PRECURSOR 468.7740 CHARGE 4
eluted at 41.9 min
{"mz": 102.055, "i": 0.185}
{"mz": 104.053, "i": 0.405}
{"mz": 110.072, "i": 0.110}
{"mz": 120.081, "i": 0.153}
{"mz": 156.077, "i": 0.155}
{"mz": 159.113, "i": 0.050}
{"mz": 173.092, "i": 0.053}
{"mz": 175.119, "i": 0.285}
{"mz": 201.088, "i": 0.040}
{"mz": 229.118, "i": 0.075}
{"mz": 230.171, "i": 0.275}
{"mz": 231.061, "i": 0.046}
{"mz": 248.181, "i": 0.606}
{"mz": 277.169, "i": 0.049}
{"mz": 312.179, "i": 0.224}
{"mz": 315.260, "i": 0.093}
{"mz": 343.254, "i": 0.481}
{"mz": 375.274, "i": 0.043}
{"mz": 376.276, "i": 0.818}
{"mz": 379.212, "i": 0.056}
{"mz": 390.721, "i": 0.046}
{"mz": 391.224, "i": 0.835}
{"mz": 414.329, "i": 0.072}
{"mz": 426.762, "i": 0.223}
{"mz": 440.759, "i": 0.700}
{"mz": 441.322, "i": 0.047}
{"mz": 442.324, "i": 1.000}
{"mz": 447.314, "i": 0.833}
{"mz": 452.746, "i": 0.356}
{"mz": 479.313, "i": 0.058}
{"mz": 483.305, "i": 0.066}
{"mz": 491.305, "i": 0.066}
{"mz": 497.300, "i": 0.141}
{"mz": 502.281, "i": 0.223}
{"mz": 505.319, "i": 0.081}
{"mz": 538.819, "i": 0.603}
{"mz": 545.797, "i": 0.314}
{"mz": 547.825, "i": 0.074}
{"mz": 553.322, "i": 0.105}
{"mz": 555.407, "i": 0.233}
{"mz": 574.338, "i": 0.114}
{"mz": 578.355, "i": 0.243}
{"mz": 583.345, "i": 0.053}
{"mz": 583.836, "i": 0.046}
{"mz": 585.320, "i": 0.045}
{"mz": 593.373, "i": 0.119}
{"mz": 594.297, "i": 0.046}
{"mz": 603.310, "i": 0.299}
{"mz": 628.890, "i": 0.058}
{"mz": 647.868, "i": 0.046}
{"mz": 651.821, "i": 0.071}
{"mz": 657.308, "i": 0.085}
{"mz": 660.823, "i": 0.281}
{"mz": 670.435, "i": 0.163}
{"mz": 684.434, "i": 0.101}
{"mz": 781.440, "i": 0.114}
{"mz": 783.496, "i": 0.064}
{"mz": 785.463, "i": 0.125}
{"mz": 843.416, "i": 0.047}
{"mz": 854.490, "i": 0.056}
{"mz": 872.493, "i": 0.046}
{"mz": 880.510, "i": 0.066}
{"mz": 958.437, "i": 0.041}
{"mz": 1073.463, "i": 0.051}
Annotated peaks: imm. E (102.055); imm. M (104.053); imm. H (110.072); int(TA) (173.092); int(AE) (201.088); int(ID) (229.118); intact tag (230.171); b3++ (277.169); y1 (376.276); b5++ (391.224); b6++ (440.759); y2 (447.314); b7++ (497.300); b8-H2O++ (538.819); b8++ (547.825); b9-H2O++ (574.338); y3 (578.355); b9++ (583.345); b10++ (647.868); b5 (781.440); b6 (880.510)
Candidate: [+229.1629]-VSHIDVITAEMAK[+229.1629]
Conf.: very high, 99%
Calculated monoisotopic mass: 1871.0592 Da
Share of listed intensity explained: 46%
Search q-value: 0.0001
Protein match: Structural maintenance of chromosomes protein (Smc3, F1LQB2)
Residues: 1202-1214
Neutral mass: 1871.067 Da
Order not shown by the fragments: V1-H3, I4-D5

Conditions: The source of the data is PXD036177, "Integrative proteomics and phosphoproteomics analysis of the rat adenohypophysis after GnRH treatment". Sample origin: Rattus norvegicus. Experimental condition: material: adenohypophysis; multiplexed conditions: negative control and GnRH (gonadorelin) treated. The proteins had been digested by trypsin. Data were collected with HCD fragmentation on Q Exactive HF.